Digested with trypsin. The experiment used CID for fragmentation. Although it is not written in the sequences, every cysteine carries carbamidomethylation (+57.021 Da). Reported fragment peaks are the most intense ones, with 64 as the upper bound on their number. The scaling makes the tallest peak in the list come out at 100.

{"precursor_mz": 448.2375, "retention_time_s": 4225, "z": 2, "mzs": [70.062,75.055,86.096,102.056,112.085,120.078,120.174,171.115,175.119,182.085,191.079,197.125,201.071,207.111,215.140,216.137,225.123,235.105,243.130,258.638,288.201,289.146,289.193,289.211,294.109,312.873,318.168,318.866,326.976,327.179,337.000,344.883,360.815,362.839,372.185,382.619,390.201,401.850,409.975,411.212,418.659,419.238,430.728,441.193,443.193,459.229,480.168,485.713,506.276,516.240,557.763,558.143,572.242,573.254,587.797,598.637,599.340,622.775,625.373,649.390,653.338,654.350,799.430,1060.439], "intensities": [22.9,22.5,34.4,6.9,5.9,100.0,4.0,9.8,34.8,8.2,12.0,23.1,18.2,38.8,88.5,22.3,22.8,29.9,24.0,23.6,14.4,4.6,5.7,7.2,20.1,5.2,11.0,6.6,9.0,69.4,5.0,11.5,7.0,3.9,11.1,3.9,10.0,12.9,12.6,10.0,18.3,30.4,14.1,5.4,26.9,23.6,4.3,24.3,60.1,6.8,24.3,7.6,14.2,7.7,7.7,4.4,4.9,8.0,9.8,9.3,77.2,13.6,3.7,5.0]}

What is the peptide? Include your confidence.
ELFSMLR, probability 0.98

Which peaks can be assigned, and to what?
215.140 = a2; 653.338 = y5; 327.179 = y5++; 506.276 = y4; 207.111 = FS-CO internal; 175.119 = y1; 86.096 = L/I immonium; 419.238 = y3; 235.105 = FS internal; 243.130 = b2; 459.229 = b4-H2O; 225.123 = b2-H2O; 288.201 = y2; 372.185 = b3-H2O; 318.168 = y5-H2O++; 390.201 = b3; 102.056 = a1; 112.085 = R-NH3 immonium

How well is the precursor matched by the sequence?
The expected m/z is 448.2389, making the error -3.2 ppm.

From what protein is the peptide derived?
Formimidoylglutamase (hutG, I3RB41), residues 258 to 264.

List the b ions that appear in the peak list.
b2 and b3.